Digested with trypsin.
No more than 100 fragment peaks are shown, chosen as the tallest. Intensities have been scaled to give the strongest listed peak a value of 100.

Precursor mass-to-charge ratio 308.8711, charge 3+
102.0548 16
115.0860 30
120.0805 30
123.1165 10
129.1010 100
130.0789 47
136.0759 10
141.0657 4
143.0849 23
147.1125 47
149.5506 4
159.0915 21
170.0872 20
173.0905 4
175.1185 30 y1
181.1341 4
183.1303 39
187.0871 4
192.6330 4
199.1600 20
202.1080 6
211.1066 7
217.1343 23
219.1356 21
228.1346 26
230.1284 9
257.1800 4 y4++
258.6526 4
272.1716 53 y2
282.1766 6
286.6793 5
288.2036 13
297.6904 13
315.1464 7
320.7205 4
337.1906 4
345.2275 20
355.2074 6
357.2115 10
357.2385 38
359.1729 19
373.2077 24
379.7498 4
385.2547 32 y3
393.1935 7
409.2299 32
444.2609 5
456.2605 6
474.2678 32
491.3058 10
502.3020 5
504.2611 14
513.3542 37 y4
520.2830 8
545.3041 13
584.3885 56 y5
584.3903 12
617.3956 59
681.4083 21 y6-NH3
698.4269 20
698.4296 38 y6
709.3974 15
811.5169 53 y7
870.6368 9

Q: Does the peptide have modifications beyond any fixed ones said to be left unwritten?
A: No, there is none to report.

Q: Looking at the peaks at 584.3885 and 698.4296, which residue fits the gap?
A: Taking the difference yields 114.0411, in agreement with asparagine (N), residue mass 114.0429.

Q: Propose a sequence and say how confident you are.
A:
#1 LLNAKIPR - almost certain

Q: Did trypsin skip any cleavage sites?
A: 1 in total, after K5.

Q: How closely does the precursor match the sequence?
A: Calculated m/z: 308.8712; error: -0.2 ppm.

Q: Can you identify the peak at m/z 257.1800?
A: m/z 257.1800: y4++, the last 4 residues (KIPR), charge 2+.

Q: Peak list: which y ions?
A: y1, y2, y3, y4, y5, y6 and y7.